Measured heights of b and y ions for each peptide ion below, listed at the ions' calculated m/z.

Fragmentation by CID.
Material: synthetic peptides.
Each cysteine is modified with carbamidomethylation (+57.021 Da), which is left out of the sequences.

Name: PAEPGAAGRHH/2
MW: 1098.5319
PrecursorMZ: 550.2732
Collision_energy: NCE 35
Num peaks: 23
156.0768 2 y1
169.0972 8 b2
293.1357 2 y2
298.1397 42 b3
324.6699 1 y6(2+)
353.1806 2 y7(2+)
395.1925 2 b4
401.7070 61 y8(2+)
449.2368 3 y3
452.2140 2 b5
466.2283 22 y9(2+)
472.7385 9 b10(2+)
501.7468 12 y10(2+)
506.2582 18 y4
523.2511 12 b6
577.2953 13 y5
594.2882 7 b7
648.3325 6 y6
705.3539 4 y7
802.4067 100 y8
807.4108 5 b9
931.4493 2 y9
944.4697 28 b10

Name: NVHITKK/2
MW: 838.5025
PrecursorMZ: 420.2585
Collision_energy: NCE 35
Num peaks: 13
147.1128 15 y1
214.1186 15 b2
275.2078 2 y2
313.7029 52 y5(2+)
347.2057 2 b6(2+)
351.1775 21 b3
363.2371 12 y6(2+)
376.2554 12 y3
464.2616 21 b4
489.3395 25 y4
565.3093 15 b5
626.3984 100 y5
693.4042 31 b6

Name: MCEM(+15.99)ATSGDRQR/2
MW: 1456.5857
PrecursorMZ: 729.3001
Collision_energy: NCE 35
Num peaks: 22
292.0784 5 b2
303.1775 19 y2
359.6832 2 y6(2+)
421.1210 5 b3
445.7256 5 y8(2+)
459.2786 100 y3
519.2433 27 y9(2+)
568.1564 3 b4
574.3056 2 y4
583.7646 9 y10(2+)
631.3270 6 y5
639.1935 7 b5
663.7799 4 y11(2+)
718.3591 3 y6
740.2412 5 b6
819.4067 2 y7
827.2732 4 b7
884.2947 2 b8
890.4438 1 y8
999.3217 36 b9
1155.4227 6 b10
1283.4813 8 b11

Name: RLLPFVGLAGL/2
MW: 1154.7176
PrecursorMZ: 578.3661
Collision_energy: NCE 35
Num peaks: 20
189.1234 7 y2
260.1605 14 y3
270.1924 2 b2
373.2445 3 y4
383.2765 49 b3
392.2474 5 b7(2+)
430.2660 23 y5
448.7895 67 b8(2+)
480.3293 6 b4
484.3080 100 b9(2+)
512.8187 85 b10(2+)
529.3344 28 y6
627.3977 12 b5
726.4661 38 b6
773.4556 46 y8
783.4875 10 b7
886.5397 3 y9
896.5717 31 b8
967.6088 29 b9
1024.6302 13 b10